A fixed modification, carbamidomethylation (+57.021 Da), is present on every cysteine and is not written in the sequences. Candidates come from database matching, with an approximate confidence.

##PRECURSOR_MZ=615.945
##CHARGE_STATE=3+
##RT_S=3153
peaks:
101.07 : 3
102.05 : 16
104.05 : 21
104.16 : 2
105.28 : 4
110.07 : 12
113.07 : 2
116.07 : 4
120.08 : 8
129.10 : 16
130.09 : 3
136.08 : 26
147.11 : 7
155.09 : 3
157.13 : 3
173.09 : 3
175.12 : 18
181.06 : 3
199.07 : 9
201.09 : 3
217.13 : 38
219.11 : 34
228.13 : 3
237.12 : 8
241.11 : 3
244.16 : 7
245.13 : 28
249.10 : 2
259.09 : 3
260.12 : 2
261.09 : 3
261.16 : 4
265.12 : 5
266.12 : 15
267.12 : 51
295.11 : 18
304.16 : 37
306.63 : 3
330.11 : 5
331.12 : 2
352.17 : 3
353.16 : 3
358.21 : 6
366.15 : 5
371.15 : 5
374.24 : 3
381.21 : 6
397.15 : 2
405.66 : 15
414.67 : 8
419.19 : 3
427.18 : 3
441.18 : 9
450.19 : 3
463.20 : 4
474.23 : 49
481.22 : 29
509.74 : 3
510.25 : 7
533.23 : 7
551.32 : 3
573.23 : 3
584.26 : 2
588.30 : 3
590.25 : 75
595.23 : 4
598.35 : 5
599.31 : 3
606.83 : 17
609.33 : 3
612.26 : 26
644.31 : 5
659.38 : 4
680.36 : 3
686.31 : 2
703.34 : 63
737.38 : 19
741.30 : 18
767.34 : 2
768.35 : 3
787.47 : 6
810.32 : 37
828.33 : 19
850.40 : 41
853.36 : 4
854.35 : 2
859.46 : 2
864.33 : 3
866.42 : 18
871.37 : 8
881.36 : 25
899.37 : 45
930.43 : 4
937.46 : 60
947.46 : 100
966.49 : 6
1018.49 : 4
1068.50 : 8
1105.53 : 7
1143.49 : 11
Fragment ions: 101.07: Q immonium, 102.05: E immonium, 104.05: M immonium, 110.07: H immonium, 120.08: F immonium, 175.12: y1, 217.13: PF-CO internal, 241.11: b4²⁺, 245.13: PF internal, 249.10: b2-NH3, 261.09: ME internal, 266.12: b2, 267.12: y4²⁺, 304.16: y2, 306.63: b5²⁺, 352.17: y6²⁺, 353.16: b3, 358.21: PFL internal, 371.15: b6²⁺, 405.66: b7-H2O²⁺, 414.67: b7²⁺, 419.19: y3, 441.18: b8-H2O²⁺, 450.19: b8²⁺, 463.20: b4-H2O, 474.23: y8²⁺, 481.22: b4, 533.23: y4, 573.23: y5-NH3, 590.25: y5, 595.23: b5-NH3, 612.26: b5, 644.31: PFLGND internal, 686.31: y6-NH3, 703.34: y6, 741.30: b6, 810.32: b7-H2O, 828.33: b7, 850.40: y7, 871.37: a8, 881.36: b8-H2O, 899.37: b8, 930.43: y8-NH3, 947.46: y8, 1018.49: y9, 1105.53: y10, 1143.49: b10
Sequence: HQSQMESAPFLGNDER 99%
Mods: none | Calculated monoisotopic mass: 1844.8112 Da | Share of listed intensity explained: 70% | Bond coverage: 14 of 15 | Stretches of unproven order: H1-Q2
Looks chimeric with: YMAEGAVEYAK, 2+, precursor 616.28. Ions: 147.11: y1, 295.11: b2, 366.15: b3, 381.21: y3, 510.25: y4, 609.33: y5, 680.36: y6, 737.38: y7, 866.42: y8, 937.46: y9, 1068.50: y10

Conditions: Proteolysis was carried out with trypsin. For these measurements the instrument was Orbitrap Exploris 480 and fragmentation was done by HCD.